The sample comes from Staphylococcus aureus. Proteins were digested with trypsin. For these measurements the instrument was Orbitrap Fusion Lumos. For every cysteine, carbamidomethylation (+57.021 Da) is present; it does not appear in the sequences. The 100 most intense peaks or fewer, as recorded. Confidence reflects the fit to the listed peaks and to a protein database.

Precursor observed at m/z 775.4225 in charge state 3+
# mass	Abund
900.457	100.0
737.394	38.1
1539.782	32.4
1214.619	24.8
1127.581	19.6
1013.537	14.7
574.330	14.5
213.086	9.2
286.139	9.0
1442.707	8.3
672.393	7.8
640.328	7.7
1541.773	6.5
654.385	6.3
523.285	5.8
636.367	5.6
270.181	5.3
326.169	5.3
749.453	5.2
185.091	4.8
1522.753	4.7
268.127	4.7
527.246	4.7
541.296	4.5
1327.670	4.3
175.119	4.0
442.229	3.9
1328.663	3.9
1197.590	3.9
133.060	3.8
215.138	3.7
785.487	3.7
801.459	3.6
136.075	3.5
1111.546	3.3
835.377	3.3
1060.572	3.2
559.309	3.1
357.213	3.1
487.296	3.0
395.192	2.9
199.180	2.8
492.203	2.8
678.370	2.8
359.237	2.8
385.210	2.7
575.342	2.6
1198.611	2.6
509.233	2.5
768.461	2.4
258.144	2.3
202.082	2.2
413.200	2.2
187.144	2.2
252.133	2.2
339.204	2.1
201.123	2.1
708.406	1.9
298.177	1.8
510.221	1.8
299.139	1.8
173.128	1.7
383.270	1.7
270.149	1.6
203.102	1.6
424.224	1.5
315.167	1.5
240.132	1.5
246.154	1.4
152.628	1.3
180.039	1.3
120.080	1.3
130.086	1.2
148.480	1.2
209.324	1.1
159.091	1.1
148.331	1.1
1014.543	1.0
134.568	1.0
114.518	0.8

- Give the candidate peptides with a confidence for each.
  TTTVGVIIPDISNIYYSQLAR 99%

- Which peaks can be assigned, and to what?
  imm(Y): 136.075
internal TV-CO: 173.128
y(1): 175.119
b(2)-H2O: 185.091
internal TV: 201.123
internal SN: 202.082
b(2): 203.102
internal PD: 213.086
internal TVG-H2O: 240.132
y(2): 246.154
internal TVG: 258.144
internal GVI: 270.181
b(3)-H2O: 286.139
internal ISN: 315.167
internal IPD: 326.169
internal TVGV: 357.213
y(3): 359.237
b(4)-H2O: 385.210
internal PDIS: 413.200
b(5)-H2O: 442.229
y(4): 487.296
internal IYYS: 527.246
b(6)-H2O: 541.296
b(6): 559.309
y(5): 574.330
internal PDISNI: 640.328
b(7)-H2O: 654.385
b(7): 672.393
y(6): 737.394
b(8): 785.487
y(7): 900.457
y(8): 1013.537
y(8) 13C: 1014.543
y(9): 1127.581
y(10)-NH3: 1197.590
y(10): 1214.619
y(12): 1442.707
y(13)-NH3: 1522.753
y(13): 1539.782

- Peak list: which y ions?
  y1, y2, y3, y4, y5, y6, y7, y8, y9, y10, y12 and y13.